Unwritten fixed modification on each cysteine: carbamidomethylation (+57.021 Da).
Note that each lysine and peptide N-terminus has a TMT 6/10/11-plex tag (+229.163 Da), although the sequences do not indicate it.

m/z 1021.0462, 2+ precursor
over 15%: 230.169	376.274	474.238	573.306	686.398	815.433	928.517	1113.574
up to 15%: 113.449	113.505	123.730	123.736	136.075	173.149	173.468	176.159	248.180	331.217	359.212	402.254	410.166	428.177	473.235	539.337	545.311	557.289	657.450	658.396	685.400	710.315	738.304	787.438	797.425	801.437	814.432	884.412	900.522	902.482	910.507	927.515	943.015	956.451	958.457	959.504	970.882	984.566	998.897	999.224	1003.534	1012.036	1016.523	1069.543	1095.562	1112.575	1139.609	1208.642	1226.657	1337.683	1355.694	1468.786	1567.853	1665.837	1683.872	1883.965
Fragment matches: y1 = 376.274, y2 = 539.337, y4 = 801.437, y5 = 902.482, y6 = 959.504, y7 = 1016.523, y8 = 1113.574, y8++ = 557.289, y9 = 1226.657, y11 = 1468.786, y12 = 1567.853, b1 = 359.212, b2 = 474.238, b3 = 573.306, b5 = 815.433, b6 = 928.517, b9 = 1139.609, b11 = 1355.694, y8-H2O = 1095.562, y9-H2O = 1208.642, b5-H2O = 797.425, b6-H2O = 910.507, b11-H2O = 1337.683, a1 = 331.217, a3 = 545.311, a5 = 787.438, a6 = 900.522, precursor-H2O++ = 1012.036, internal-PGGTD = 428.177, immonium Y = 136.075, tag ion = 230.169
Best match: EDVLEIPGGTDFYK (0.99)
Formula: C88[13C]8H147N17[15N]2O29
Calculated monoisotopic mass: 2040.0821 Da
Backbone bonds with an ion: 12 of 13
Source protein: Aminopeptidase (CTHT_0067310, G0SGR7)

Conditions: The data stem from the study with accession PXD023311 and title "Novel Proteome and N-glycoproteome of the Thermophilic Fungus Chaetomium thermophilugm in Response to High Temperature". The sample was prepared from Thermochaetoides thermophila. Sample conditions: strain: CGMCC 3.17990; material: mycelium; medium: CCM medium; time: 3 days growth; temperature: 30, 50 and 55 °C mixed in one TMT set; fraction: 10. enzyme=trypsin. Measured on Q Exactive Plus (HCD).